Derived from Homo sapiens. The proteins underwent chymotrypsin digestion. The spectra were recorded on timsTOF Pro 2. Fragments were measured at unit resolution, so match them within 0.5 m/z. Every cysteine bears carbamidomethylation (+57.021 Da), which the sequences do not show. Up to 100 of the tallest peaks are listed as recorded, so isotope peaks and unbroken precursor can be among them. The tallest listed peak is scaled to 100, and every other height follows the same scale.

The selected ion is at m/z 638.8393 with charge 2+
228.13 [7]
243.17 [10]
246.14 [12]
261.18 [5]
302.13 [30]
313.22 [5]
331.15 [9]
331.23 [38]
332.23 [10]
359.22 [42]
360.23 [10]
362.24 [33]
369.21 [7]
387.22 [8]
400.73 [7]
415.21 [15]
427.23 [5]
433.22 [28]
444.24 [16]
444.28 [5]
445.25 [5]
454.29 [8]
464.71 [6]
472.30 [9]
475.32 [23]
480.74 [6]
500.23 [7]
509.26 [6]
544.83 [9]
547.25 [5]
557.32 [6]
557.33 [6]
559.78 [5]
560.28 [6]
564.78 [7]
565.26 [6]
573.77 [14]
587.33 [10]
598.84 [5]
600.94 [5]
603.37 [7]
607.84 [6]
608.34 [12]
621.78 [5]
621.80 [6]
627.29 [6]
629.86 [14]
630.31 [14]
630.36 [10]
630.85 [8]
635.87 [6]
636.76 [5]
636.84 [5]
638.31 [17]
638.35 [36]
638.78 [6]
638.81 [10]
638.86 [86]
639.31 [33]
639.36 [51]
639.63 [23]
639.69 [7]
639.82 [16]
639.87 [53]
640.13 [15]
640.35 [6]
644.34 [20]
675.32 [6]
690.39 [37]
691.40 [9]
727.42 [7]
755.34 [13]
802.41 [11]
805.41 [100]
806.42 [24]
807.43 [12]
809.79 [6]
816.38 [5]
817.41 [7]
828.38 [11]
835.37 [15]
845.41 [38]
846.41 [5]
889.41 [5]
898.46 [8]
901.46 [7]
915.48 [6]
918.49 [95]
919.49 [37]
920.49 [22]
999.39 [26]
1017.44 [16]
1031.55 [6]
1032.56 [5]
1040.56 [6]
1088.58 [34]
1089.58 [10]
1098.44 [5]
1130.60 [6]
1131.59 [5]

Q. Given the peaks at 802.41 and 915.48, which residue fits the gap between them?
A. gap=113.07; residue=leucine or isoleucine (L/I); residue mass=113.08

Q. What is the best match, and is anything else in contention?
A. TSGIIDSQISKQ
Confidence: firm

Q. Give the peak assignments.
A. 362.24 [y3], 475.32 [y4], 603.37 [y5], 690.39 [y6], 805.41 [y7], 918.49 [y8], 1031.55 [y9], 1088.58 [y10], 544.83 [y10^2+], 246.14 [b3], 359.22 [b4], 472.30 [b5], 587.33 [b6], 802.41 [b8], 915.48 [b9], 1130.60 [b11], 901.46 [y8-NH3], 228.13 [b3-H2O], 454.29 [b5-H2O], 898.46 [b9-NH3], 331.23 [a4], 444.24 [a5], 629.86 [prec-H2O^2+], 360.23 [b4 M+1], 691.40 [y6 M+1], 806.42 [y7 M+1], 919.49 [y8 M+1], 1032.56 [y9 M+1], 1089.58 [y10 M+1], 1131.59 [b11 M+1]